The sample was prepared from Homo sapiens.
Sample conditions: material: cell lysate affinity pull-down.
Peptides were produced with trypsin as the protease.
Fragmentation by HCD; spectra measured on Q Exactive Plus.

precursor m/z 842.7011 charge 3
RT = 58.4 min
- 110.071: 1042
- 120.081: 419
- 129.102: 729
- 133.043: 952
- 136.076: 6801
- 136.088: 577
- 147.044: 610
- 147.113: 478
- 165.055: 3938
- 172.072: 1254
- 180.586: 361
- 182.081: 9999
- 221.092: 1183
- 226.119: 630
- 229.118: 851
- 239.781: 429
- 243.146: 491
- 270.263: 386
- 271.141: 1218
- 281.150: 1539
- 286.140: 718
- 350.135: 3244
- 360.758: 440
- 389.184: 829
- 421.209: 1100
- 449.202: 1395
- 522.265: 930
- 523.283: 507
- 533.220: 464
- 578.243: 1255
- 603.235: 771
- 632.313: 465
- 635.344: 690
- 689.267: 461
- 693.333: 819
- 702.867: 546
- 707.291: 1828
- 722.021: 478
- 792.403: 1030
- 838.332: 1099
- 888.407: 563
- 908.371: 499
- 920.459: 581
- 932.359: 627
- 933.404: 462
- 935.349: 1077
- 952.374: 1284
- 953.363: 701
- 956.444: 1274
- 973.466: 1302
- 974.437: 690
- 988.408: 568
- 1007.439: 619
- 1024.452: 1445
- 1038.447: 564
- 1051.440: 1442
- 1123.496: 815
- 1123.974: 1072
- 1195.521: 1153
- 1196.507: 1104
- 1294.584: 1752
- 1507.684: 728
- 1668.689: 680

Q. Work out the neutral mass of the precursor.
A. 2525.081 Da; that is (m/z − 1.00728) times 3.

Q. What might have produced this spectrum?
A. {"YGEVEEMNVC(+57.02)DNLGDHLVGNVY": "near certain, 99%"}

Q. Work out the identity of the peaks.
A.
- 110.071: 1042 H immonium
- 120.081: 419 ?
- 129.102: 729 ?
- 133.043: 952 C(cam) immonium
- 136.076: 6801 Y immonium
- 136.088: 577 ?
- 147.044: 610 ?
- 147.113: 478 ?
- 165.055: 3938 ?
- 172.072: 1254 internal-GN
- 180.586: 361 ?
- 182.081: 9999 y1
- 221.092: 1183 b2
- 226.119: 630 ?
- 229.118: 851 internal-EV
- 239.781: 429 ?
- 243.146: 491 ?
- 270.263: 386 ?
- 271.141: 1218 internal-VGN
- 281.150: 1539 y2
- 286.140: 718 internal-GEV
- 350.135: 3244 b3
- 360.758: 440 ?
- 389.184: 829 ?
- 421.209: 1100 a4
- 449.202: 1395 b4
- 522.265: 930 ?
- 523.283: 507 ?
- 533.220: 464 ?
- 578.243: 1255 b5
- 603.235: 771 ?
- 632.313: 465 ?
- 635.344: 690 ?
- 689.267: 461 b6-H2O
- 693.333: 819 ?
- 702.867: 546 ?
- 707.291: 1828 b6
- 722.021: 478 ?
- 792.403: 1030 ?
- 838.332: 1099 b7
- 888.407: 563 ?
- 908.371: 499 ?
- 920.459: 581 ?
- 932.359: 627 ?
- 933.404: 462 ?
- 935.349: 1077 b8-NH3
- 952.374: 1284 b8
- 953.363: 701 ?
- 956.444: 1274 y9-NH3
- 973.466: 1302 y9
- 974.437: 690 ?
- 988.408: 568 b17(2+)
- 1007.439: 619 ?
- 1024.452: 1445 ?
- 1038.447: 564 ?
- 1051.440: 1442 b9
- 1123.496: 815 b20(2+)
- 1123.974: 1072 ?
- 1195.521: 1153 ?
- 1196.507: 1104 ?
- 1294.584: 1752 ?
- 1507.684: 728 ?
- 1668.689: 680 ?

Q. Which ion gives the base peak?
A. mz=182.081; ion=y1; description=the last residue (Y), charge 1+

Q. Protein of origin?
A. Splicing factor U2AF 35 kDa subunit (U2AF1, Q01081), residues 93 to 114.

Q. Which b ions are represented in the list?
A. b2, b3, b4, b5, b6, b7, b8, b9, b17 and b20.